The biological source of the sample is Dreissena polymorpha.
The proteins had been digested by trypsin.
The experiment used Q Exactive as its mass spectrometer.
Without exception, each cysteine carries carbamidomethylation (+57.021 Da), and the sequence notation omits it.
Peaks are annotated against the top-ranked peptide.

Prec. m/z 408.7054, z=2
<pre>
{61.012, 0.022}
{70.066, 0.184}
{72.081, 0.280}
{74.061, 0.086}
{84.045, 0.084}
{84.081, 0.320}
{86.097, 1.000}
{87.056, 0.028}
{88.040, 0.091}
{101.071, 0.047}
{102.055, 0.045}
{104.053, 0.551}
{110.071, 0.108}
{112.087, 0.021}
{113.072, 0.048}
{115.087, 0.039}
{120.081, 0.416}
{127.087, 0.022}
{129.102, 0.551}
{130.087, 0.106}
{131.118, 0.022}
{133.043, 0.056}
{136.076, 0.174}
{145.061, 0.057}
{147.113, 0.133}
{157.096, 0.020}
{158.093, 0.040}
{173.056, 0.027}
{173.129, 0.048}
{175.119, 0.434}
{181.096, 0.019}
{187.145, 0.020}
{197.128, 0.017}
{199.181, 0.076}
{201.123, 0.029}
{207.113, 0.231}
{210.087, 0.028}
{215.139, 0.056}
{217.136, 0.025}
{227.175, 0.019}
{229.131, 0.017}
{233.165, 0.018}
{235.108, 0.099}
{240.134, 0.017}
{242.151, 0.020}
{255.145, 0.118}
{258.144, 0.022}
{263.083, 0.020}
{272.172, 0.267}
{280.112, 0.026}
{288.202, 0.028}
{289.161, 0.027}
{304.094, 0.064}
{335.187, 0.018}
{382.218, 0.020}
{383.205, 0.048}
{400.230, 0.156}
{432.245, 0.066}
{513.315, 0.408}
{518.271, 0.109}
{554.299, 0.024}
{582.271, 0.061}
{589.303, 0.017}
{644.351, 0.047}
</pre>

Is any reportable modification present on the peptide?
The answer is no.

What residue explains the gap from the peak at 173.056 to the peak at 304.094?
The two peaks differ by 131.038; this matches methionine (M), residue mass 131.040.

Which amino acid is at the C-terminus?
R, arginine.

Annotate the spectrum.
* 175.119 = y1
* 272.172 = y2
* 400.230 = y3
* 513.315 = y4
* 644.351 = y5
* 173.056 = b2
* 304.094 = b3
* 158.093 = y1-17
* 255.145 = y2-17
* 382.218 = y3-18
* 383.205 = y3-17
* 88.040 = a1
* 145.061 = a2
* 242.151 = LQ internal
* 70.066 = Imm-P
* 84.045 = Imm-Q-17
* 86.097 = Imm-L/I
* 101.071 = Imm-Q
* 104.053 = Imm-M
* 112.087 = Imm-R-17

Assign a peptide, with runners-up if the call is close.
DGMLQPR
Match confidence: 0.99
Close rivals: none close